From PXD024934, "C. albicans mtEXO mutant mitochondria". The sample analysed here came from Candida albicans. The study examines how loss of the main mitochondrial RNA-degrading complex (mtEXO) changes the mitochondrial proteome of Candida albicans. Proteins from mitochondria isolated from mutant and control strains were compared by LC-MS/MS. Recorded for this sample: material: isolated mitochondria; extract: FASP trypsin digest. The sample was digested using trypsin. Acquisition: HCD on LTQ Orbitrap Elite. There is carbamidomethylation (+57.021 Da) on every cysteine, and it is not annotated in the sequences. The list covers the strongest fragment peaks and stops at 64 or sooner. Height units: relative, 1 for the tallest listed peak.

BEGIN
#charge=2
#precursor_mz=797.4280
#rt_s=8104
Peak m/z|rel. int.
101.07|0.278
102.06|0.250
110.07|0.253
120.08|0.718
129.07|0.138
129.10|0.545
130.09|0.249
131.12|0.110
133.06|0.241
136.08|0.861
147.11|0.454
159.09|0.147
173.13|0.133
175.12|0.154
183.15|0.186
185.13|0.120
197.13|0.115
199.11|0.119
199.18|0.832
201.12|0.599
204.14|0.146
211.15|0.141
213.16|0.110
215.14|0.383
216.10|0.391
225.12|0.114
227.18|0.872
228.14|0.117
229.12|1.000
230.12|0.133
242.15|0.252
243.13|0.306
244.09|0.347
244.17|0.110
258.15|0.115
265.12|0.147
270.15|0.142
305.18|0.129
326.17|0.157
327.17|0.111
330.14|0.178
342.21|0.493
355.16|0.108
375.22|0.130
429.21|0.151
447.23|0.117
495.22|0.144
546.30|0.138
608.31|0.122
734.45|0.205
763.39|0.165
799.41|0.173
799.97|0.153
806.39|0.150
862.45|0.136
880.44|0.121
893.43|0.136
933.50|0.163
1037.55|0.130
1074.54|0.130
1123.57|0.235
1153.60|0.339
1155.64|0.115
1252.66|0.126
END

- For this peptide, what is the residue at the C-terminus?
  Lysine [K].

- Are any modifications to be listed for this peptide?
  No, there is none to report.

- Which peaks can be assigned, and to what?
  m/z 147.11: y1
m/z 204.14: y2
m/z 447.23: y4
m/z 546.30: y5
m/z 1153.60: y10
m/z 1252.66: y11
m/z 229.12: b2
m/z 342.21: b3
m/z 129.10: y1-H2O
m/z 130.09: y1-NH3
m/z 201.12: a2
m/z 495.22: int. PSFY
m/z 608.31: int. PSFYI
m/z 102.06: imm E
m/z 120.08: imm F
m/z 136.08: imm Y

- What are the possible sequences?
  1. DLIVPSFYIVNEGK: high, 90%

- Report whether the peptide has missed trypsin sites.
  Missed cleavages: none.

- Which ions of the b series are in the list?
  b2 and b3.